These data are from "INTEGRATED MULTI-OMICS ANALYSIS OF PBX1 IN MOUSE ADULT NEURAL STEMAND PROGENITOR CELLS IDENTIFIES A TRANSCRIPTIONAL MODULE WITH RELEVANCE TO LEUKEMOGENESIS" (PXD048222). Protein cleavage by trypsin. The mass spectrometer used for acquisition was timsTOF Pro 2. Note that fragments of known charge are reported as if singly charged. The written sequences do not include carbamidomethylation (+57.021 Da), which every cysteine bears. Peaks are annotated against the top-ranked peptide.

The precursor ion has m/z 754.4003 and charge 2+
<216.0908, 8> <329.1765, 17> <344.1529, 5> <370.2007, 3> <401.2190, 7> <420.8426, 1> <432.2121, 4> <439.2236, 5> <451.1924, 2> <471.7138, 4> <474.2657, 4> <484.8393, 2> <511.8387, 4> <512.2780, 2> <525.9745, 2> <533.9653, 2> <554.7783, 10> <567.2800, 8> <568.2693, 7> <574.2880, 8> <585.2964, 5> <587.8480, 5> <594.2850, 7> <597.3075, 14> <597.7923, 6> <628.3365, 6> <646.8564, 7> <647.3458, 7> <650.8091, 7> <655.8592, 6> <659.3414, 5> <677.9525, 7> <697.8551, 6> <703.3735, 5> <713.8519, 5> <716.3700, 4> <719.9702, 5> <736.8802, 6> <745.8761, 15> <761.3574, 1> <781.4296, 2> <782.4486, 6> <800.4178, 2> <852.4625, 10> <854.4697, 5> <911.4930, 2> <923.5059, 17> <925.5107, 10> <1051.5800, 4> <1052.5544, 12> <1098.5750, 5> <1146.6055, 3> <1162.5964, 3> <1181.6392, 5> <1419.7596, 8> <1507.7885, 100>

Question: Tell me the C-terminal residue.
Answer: Lysine, K.

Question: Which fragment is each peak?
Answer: 597.31 (y5) | 781.43 (y7) | 852.46 (y8) | 923.51 (y9) | 646.86 (y12²⁺) | 329.18 (b3) | 585.30 (b5) | 911.49 (b9) | 1162.60 (y11-NH3) | 439.22 (b4-H2O) | 567.28 (b5-H2O) | 568.27 (b5-NH3) | 745.88 (p-NH3²⁺) | 1507.79 (p)

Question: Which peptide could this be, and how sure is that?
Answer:
#1 SQLQQAAALNAQHK (99%)

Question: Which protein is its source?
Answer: Splicing factor ESS-2 homolog (Ess2, O70279), residues 266 to 279.

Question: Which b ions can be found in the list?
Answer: b3, b5 and b9.

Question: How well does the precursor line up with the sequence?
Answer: Calculated m/z: 754.4024; error: -2.8 ppm.

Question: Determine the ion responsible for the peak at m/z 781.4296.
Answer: m/z 781.4296 is labelled y7, which refers to the last 7 residues (ALNAQHK), charge 1+.